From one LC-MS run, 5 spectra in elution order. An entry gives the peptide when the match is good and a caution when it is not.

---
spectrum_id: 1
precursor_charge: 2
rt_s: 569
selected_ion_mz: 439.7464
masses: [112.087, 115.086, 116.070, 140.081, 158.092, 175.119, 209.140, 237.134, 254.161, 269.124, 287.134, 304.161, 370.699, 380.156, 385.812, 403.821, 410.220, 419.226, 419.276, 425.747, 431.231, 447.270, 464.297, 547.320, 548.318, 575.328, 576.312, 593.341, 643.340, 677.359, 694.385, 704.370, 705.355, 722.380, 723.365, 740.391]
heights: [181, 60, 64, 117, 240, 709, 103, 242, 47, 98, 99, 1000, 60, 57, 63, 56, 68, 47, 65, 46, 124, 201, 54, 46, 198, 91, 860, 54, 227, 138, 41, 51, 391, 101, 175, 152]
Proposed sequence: RPPLE[Dehydrated]ER
Assignment confidence: low, 50%
Alternative assignments: RPPLEE[Dehydrated]R (very low, 15%); none of these (very low, 35%)
The peaks do not settle the modification site.
Fragment annotation under the best match: 112.087 = imm R-NH3, 158.092 = y1-NH3, 175.119 = y1, 237.134 = b2-NH3, 254.161 = b2, 287.134 = y2-NH3, 304.161 = y2, 419.226 = internal PPLE[Dehydrated], 431.231 = parent-NH3++, 447.270 = b4-NH3, 464.297 = b4, 575.328 = b5, 704.370 = b6, 705.355 = y6-NH3, 722.380 = y6

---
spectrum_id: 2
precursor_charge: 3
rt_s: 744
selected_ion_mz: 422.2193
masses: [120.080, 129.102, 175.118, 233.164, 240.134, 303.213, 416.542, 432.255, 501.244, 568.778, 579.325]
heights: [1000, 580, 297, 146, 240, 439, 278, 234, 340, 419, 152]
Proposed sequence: KQFN[Ammonia-loss]ANFEKR
Assignment confidence: very low, 35%
Alternative assignments: KQFNAN[Ammonia-loss]FEKR (very low, 20%); KQ[Ammonia-loss]FNANFEKR (very low, 20%); none of these (very low, 25%)
The peaks do not settle the modification site.
Fragment annotation under the best match: 120.080 = b2-H2O++, 175.118 = y1, 240.134 = b2-NH3, 303.213 = y2, 416.542 = parent-NH3+++, 432.255 = y3, 501.244 = b4, 568.778 = y9++, 579.325 = y4

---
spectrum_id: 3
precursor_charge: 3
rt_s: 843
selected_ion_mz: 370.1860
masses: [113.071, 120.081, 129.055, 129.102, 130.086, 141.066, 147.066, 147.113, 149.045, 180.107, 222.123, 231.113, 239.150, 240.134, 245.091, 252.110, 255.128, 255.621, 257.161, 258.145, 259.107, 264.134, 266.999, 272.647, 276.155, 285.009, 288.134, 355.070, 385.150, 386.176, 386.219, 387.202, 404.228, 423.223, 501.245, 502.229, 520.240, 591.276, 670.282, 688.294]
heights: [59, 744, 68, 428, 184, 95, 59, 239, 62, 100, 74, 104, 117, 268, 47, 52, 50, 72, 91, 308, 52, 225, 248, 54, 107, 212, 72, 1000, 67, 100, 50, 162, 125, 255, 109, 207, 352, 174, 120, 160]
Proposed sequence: KQFNAN[Ammonia-loss]FEK
Assignment confidence: moderate, 70%
Alternative assignments: none of these (very low, 30%)
Fragment annotation: 120.081 = b2-H2O++, 129.102 = y1-H2O, 130.086 = y1-NH3, 147.113 = y1, 239.150 = b2-H2O, 240.134 = b2-NH3, 245.091 = internal N[Ammonia-loss]F, 252.110 = y4-NH3++, 257.161 = b2, 258.145 = y2-H2O, 276.155 = y2, 386.219 = b3-H2O, 387.202 = b3-NH3, 404.228 = b3, 423.223 = y3, 501.245 = b4-NH3, 502.229 = y4-H2O, 520.240 = y4, 591.276 = y5, 688.294 = y6-NH3

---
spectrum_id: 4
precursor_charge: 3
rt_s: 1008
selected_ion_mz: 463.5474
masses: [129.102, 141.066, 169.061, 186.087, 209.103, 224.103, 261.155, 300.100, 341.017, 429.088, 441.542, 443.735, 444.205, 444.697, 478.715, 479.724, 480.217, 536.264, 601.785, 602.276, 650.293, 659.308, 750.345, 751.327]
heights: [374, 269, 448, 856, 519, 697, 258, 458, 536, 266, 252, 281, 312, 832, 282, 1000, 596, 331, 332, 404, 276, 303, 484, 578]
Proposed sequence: ANMLAHMETQ[Deamidated]NK
Assignment confidence: moderate, 70%
Alternative assignments: ANMLAHMETQN[Deamidated]K (very low, 5%); AN[Deamidated]MLAHMETQNK (very low, 5%); none of these (very low, 20%)
The peaks do not settle the modification site.
Fragment annotation under the best match: 129.102 = y1-H2O, 169.061 = b2-NH3, 186.087 = b2, 209.103 = internal AH, 261.155 = y2, 300.100 = b3-NH3, 444.697 = y7++, 480.217 = y8++, 602.276 = y10++, 650.293 = y11-H2O++, 751.327 = y6

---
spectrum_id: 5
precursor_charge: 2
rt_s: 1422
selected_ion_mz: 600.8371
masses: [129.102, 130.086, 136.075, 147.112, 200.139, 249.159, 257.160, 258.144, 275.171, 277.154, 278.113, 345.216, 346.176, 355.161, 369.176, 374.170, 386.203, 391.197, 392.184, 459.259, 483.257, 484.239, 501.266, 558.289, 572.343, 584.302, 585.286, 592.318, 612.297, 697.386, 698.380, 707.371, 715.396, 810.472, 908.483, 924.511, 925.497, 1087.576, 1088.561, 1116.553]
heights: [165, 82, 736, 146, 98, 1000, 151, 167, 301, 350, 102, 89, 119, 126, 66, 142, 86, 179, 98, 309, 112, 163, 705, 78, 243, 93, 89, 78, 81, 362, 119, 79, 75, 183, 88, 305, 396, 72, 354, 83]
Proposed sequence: unidentified

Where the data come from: The sample was obtained from Escherichia coli. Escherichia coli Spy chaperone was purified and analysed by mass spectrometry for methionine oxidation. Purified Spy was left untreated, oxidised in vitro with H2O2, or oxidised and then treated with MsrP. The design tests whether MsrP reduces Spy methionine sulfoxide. The protease here was trypsin. Source instrument: Orbitrap Astral.